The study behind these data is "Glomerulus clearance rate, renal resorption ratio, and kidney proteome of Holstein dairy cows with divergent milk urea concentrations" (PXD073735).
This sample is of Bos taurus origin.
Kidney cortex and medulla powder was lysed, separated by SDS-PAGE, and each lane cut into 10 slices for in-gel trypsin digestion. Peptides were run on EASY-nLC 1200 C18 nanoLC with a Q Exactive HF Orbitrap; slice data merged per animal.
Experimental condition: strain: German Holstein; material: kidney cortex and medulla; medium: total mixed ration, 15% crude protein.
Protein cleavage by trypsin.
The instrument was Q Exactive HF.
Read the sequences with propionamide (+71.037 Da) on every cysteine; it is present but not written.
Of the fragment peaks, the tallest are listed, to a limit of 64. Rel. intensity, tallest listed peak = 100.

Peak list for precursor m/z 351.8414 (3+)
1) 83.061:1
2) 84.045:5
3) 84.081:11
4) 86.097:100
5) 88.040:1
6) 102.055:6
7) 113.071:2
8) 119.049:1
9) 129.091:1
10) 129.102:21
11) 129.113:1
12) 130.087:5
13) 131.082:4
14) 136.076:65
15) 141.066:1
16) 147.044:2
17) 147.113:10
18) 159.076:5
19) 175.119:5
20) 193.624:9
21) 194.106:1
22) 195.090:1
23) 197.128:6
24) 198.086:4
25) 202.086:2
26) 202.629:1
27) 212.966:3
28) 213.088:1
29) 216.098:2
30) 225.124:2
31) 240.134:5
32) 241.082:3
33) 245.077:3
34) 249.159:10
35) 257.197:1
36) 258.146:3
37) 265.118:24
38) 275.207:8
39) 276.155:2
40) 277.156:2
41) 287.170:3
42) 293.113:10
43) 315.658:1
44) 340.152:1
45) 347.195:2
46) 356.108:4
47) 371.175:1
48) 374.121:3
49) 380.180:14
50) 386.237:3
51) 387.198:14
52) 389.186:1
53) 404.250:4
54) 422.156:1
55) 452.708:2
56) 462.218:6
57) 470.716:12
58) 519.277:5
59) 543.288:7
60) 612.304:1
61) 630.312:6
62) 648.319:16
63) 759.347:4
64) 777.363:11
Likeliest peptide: IYEEDEKK
Confidence: 99%
Alternative assignments: none
PTMs: none | Theoretical neutral mass: 1052.5026 Da | Precursor error: -0.2 ppm | Explained intensity: 81% | Bonds covered: 7 of 7 | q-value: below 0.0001 | Taxon: Bos taurus | Neutral mass: 1052.502 Da | Residues whose order the peaks leave open: none
Peaks accounted for: 86.097 [imm L/I], 136.076 [imm Y], 265.118 [internal YE-CO], 129.102 [y1-H2O], 648.319 [y5], 380.180 [y6-H2O 2+], 470.716 [y7 2+], 777.363 [y6], 84.081 [imm K-NH3], 293.113 [internal YE], 249.159 [a2], 147.113 [y1], 193.624 [y3-H2O 2+], 275.207 [y2], 630.312 [y5-H2O], 102.055 [imm E], 130.087 [y1-NH3], 519.277 [y4], 240.134 [internal EK-H2O], 84.045 [imm E-H2O], 404.250 [y3], 356.108 [internal EED-H2O], 759.347 [y6-H2O], 258.146 [internal EK], 386.237 [y3-H2O], 374.121 [internal EED], 245.077 [internal ED], 277.156 [b2], 422.156 [internal YEE], 389.186 [y6 2+], 202.629 [y3 2+], 88.040 [imm D], 257.197 [y2-H2O], 315.658 [y5-H2O 2+]